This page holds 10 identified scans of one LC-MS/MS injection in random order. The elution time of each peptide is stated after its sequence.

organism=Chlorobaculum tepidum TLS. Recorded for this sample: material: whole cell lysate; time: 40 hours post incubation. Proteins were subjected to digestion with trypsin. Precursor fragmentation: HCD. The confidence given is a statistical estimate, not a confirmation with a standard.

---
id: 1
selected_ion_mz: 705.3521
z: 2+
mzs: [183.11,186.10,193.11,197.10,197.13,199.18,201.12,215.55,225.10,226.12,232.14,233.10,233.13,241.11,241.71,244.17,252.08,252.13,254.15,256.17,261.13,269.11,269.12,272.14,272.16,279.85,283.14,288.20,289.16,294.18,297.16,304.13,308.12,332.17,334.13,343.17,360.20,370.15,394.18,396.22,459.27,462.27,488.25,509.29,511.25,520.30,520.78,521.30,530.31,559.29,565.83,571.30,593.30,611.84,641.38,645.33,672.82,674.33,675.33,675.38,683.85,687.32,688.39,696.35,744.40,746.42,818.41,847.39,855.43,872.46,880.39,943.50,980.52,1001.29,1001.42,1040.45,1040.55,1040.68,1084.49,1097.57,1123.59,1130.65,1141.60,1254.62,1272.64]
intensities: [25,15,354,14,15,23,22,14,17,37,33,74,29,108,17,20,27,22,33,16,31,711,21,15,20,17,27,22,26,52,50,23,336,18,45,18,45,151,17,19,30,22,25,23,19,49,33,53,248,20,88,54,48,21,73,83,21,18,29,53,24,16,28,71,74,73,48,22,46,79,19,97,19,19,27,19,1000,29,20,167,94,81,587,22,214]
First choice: HMTPAQVDAVAGGR
Confidence: firm
Ion assignments: 1040.55 = y11; 269.11 = b2; 1141.60 = y12; 530.31 = y6; 1272.64 = y13; 370.15 = b3; 241.11 = a2; 943.50 = y10; 1123.59 = y12-H2O; 645.33 = y7; 872.46 = y9; 233.10 = MT internal; 744.40 = y8; 696.35 = parent-H2O++; 571.30 = y12++; 297.16 = PAQ internal; 855.43 = y9-NH3; 360.20 = y4; 520.78 = y11++; 232.14 = y2; 459.27 = y5; 289.16 = y3; 1254.62 = y13-H2O; 396.22 = PAQV internal; 880.39 = b8; 511.25 = PAQVD internal; 343.17 = y4-NH3; 272.14 = y3-NH3
tR = 71.7 min

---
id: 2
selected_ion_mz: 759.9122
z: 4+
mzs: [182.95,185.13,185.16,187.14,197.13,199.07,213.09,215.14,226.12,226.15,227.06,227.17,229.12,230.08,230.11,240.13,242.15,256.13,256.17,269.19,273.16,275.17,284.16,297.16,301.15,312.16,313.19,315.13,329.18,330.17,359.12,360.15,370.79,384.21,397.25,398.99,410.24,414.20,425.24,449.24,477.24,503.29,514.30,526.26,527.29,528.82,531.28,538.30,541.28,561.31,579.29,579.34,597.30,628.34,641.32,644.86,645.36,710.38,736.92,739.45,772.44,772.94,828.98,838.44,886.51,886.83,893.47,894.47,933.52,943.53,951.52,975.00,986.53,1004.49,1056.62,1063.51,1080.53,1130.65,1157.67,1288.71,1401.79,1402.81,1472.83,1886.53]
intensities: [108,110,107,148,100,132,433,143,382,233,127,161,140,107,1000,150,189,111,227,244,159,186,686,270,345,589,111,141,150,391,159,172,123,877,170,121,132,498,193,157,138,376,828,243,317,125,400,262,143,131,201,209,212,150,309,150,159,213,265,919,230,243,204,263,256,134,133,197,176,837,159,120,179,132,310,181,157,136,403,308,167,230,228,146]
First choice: TAGAPQALQLNEDALAALMTLGFPKPAAQK
Confidence: firm
Ion assignments: 230.11 = b3; 739.45 = y7; 943.53 = y9; 514.30 = y5; 1157.67 = y11; 226.12 = PQ internal; 301.15 = b4; 1056.62 = y10; 1288.71 = y12; 297.16 = APQ internal; 736.92 = y14++; 838.44 = b9; 538.30 = PQALQ internal; 886.51 = y8; 772.94 = y15++ isotope; 526.26 = b6; 226.15 = PK internal; 772.44 = y15++; 1472.83 = y14; 256.17 = ALA internal; 710.38 = b8; 597.30 = b7; 579.34 = y11++; 828.98 = y16++; 579.29 = b7-H2O; 242.15 = LQ internal; 275.17 = y2; 986.53 = y19++; 933.52 = b10-H2O; 1401.79 = y13; 359.12 = NED internal; 645.36 = y12++ isotope; 951.52 = b10; 273.16 = a4; 329.18 = y3-NH3; 240.13 = PAA internal; 644.86 = y12++; 187.14 = TL-CO internal; 215.14 = TL internal; 410.24 = PQAL internal; 528.82 = y10++; 313.19 = y6-NH3++; 185.13 = AL internal; 197.13 = TL-H2O internal
tR = 184.7 min

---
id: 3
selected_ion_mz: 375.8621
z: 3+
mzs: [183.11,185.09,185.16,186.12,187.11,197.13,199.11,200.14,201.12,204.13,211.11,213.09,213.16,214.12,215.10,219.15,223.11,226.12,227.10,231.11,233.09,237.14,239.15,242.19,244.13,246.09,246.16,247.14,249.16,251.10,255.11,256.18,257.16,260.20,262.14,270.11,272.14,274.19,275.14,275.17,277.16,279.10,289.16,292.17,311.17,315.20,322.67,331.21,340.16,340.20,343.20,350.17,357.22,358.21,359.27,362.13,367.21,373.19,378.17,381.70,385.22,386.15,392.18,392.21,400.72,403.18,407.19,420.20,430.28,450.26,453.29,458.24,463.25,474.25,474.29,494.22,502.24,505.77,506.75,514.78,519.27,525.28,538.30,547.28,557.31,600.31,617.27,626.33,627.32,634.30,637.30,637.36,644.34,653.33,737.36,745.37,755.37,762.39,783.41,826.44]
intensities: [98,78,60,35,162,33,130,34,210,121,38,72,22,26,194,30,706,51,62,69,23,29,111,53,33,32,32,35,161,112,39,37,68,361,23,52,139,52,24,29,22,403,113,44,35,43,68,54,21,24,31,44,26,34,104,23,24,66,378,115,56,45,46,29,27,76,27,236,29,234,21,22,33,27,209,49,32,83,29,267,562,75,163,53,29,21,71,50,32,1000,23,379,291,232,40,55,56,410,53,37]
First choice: ISYKDVMNR
Confidence: firm
Ion assignments: 634.30 = y5; 519.27 = y4; 762.39 = y6; 420.20 = y3; 201.12 = b2; 272.14 = y2-NH3; 381.70 = y6++; 289.16 = y2; 183.11 = b2-H2O; 403.18 = y3-NH3; 617.27 = y5-NH3; 373.19 = y6-NH3++; 745.37 = y6-NH3; 494.22 = SYKD internal; 502.24 = y4-NH3; 343.20 = KDV internal; 506.75 = y8++; 407.19 = YKD internal
tR = 73.3 min

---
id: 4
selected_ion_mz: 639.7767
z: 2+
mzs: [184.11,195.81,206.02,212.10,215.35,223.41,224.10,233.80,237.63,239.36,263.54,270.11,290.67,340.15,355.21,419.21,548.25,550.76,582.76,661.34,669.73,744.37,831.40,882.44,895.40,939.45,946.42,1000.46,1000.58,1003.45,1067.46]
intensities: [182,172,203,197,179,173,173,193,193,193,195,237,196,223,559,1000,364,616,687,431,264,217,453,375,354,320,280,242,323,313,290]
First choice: NPGDSM(ox)IEPM(ox)R
Confidence: firm
Ion assignments: 419.21 = y3; 582.76 = y10++; 550.76 = y10-CH4SO++; 355.21 = y3-CH4SO; 831.40 = y7-CH4SO; 661.34 = y5; 548.25 = y4; 895.40 = y7; 1003.45 = y9-CH4SO; 1067.46 = y9; 270.11 = PGD internal; 744.37 = y6-CH4SO; 212.10 = b2; 184.11 = a2
tR = 44.9 min

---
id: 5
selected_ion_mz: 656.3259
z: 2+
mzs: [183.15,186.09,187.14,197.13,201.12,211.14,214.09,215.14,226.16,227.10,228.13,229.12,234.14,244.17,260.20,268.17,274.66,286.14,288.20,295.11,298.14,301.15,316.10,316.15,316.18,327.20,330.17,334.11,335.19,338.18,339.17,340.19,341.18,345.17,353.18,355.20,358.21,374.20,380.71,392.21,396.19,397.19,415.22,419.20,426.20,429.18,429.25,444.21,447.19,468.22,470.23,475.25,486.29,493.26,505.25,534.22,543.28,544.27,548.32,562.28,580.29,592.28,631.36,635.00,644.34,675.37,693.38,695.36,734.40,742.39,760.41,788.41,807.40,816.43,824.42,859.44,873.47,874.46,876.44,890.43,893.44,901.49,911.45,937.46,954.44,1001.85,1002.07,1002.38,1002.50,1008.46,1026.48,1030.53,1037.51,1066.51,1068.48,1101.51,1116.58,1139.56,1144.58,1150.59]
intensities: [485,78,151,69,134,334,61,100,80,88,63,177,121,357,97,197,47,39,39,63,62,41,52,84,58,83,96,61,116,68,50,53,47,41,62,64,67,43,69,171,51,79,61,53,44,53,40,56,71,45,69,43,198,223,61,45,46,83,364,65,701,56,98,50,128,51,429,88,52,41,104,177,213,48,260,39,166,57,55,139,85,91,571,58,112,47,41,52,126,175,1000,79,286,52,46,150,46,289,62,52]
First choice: ATIDSMISTGTSK
Confidence: firm
Ion assignments: 1026.48 = y10; 580.29 = y6; 911.45 = y9; 693.38 = y7; 1139.56 = y11; 824.42 = y8; 493.26 = y5; 268.17 = b3-H2O; 1008.46 = y10-H2O; 392.21 = y4; 234.14 = y2; 335.19 = y3; 330.17 = TID internal; 893.44 = y9-H2O; 316.15 = IDS internal; 447.19 = IDSM internal; 470.23 = b5-H2O; 562.28 = y6-H2O; 298.14 = IDS-H2O internal; 334.11 = DSM internal; 316.10 = DSM-H2O internal; 675.37 = y7-H2O; 374.20 = y4-H2O; 475.25 = y5-H2O
Looks chimeric with: SGYQRPVIEGGQM(ox)PIYR/3 at m/z 656.33, with 338.18 = y2; 548.32 = y4; 592.28 = b5; 695.36 = y5; 788.41 = b7; 901.49 = b8; 937.46 = y8; 1030.53 = b9; 1066.51 = y9
tR = 86.0 min

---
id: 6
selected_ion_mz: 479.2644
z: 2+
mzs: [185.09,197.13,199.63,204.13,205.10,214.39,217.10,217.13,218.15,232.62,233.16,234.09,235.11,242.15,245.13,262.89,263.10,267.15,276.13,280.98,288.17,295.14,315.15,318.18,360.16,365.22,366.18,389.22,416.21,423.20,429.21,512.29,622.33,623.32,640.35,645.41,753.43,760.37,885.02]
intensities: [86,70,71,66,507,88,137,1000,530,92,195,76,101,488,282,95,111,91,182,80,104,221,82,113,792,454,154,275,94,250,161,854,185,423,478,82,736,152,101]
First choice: GFLQFFAK
Confidence: firm
Ion assignments: 512.29 = y4; 753.43 = y6; 218.15 = y2; 205.10 = b2; 242.15 = LQ internal; 640.35 = y5; 365.22 = y3; 623.32 = y5-NH3; 389.22 = FLQ internal; 423.20 = QFF internal; 295.14 = FF internal; 276.13 = QF internal; 429.21 = b4-NH3; 366.18 = FFA internal; 318.18 = b3; 267.15 = FF-CO internal
tR = 156.1 min

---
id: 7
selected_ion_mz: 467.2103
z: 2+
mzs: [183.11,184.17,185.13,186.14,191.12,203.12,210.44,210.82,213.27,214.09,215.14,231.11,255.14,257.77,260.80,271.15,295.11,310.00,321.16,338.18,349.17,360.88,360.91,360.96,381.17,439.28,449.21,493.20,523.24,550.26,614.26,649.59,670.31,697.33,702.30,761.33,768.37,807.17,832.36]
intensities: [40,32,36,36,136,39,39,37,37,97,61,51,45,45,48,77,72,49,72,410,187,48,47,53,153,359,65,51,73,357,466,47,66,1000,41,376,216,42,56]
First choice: TAFM(ox)EYR
Confidence: firm
Ion assignments: 697.33 = y5-CH4SO; 614.26 = y4; 338.18 = y2; 761.33 = y5; 550.26 = y4-CH4SO; 768.37 = y6-CH4SO; 349.17 = y5-CH4SO++; 381.17 = y5++; 321.16 = y2-NH3; 449.21 = y3-H2O; 832.36 = y6
tR = 55.0 min

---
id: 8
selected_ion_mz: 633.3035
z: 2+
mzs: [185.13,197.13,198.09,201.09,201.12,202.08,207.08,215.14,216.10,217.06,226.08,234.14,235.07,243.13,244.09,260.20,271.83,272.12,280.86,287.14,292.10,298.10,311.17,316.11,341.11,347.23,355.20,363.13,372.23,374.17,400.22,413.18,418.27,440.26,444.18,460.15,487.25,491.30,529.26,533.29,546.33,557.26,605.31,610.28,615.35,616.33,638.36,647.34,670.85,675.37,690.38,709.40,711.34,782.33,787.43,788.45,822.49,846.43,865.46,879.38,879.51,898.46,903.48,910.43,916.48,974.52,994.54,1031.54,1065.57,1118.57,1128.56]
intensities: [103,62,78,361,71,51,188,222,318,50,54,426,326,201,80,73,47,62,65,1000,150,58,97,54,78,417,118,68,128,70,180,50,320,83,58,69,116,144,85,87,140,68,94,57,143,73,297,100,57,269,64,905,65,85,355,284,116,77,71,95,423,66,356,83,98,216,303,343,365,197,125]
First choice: M(ox)SGADLEQASLK
Confidence: firm
Ion assignments: 287.14 = QAS internal; 347.23 = y3; 903.48 = y8; 1031.54 = y10; 235.07 = b2; 418.27 = y4; 216.10 = SGA internal; 788.45 = y7; 675.37 = y6; 974.52 = y9; 1118.57 = y11; 207.08 = a2; 400.22 = QASL internal; 292.10 = b3; 546.33 = y5; 244.09 = GAD internal; 198.09 = SGA-H2O internal; 260.20 = y2; 460.15 = b5-H2O; 363.13 = b4; 217.06 = b2-H2O
tR = 64.5 min

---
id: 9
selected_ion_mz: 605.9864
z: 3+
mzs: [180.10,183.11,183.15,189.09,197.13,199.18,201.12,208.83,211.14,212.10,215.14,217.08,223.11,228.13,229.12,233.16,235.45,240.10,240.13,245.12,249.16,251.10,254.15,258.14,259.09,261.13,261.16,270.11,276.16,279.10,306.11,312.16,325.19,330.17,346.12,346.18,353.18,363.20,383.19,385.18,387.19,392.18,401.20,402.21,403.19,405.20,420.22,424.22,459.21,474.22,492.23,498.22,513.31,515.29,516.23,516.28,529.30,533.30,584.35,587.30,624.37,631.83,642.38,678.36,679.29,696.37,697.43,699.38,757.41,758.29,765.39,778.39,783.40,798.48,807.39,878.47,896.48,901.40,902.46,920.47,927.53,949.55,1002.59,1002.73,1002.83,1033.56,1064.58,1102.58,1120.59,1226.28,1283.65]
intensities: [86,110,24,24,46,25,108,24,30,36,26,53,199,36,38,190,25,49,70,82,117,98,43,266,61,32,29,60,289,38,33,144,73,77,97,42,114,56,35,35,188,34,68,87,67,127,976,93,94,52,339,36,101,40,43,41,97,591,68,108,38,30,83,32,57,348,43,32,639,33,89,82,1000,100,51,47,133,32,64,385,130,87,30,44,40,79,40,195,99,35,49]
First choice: KIDTALDYLSYLGTSR
Confidence: firm
Ion assignments: 783.40 = y7; 420.22 = y4; 757.41 = b7; 533.30 = y5; 920.47 = b8; 696.37 = y6; 223.11 = SY-CO internal; 1102.58 = b10-H2O; 312.16 = IDT-H2O internal; 896.48 = y8; 183.11 = LS-H2O internal; 201.12 = LS internal; 1120.59 = b10; 251.10 = SY internal; 529.30 = b5; 765.39 = y7-H2O; 402.21 = y4-H2O; 642.38 = b6; 245.12 = y2-NH3; 1033.56 = b9; 330.17 = IDT internal; 401.20 = IDTA internal; 403.19 = y4-NH3; 902.46 = b8-H2O; 363.20 = y3; 217.08 = DT internal; 1283.65 = b11; 878.47 = y8-H2O; 346.18 = y3-NH3; 516.28 = y5-NH3; 515.29 = y5-H2O; 229.12 = ID internal; 624.37 = b6-H2O; 279.10 = DY internal; 392.18 = LDY internal; 678.36 = y6-H2O; 189.09 = TS internal
tR = 154.0 min

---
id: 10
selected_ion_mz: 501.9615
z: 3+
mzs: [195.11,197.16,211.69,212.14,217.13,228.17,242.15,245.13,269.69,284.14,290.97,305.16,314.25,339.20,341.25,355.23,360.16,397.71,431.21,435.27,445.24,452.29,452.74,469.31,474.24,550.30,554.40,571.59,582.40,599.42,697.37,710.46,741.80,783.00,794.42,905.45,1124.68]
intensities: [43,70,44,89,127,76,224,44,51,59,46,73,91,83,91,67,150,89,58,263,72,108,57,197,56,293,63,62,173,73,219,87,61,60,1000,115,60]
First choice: KVLQIQPFDIFR
Confidence: firm
Ion assignments: 794.42 = y6; 550.30 = y4; 435.27 = y3; 242.15 = LQ internal; 697.37 = y5; 469.31 = b4; 582.40 = b5; 360.16 = PFD internal; 217.13 = PF-CO internal; 905.45 = y7-NH3; 452.29 = b4-NH3; 341.25 = b3; 397.71 = y6++; 710.46 = b6; 339.20 = IQP internal; 228.17 = b2; 305.16 = y2-NH3; 355.23 = LQI internal; 554.40 = a5; 452.74 = y7-H2O++; 245.13 = PF internal
tR = 166.6 min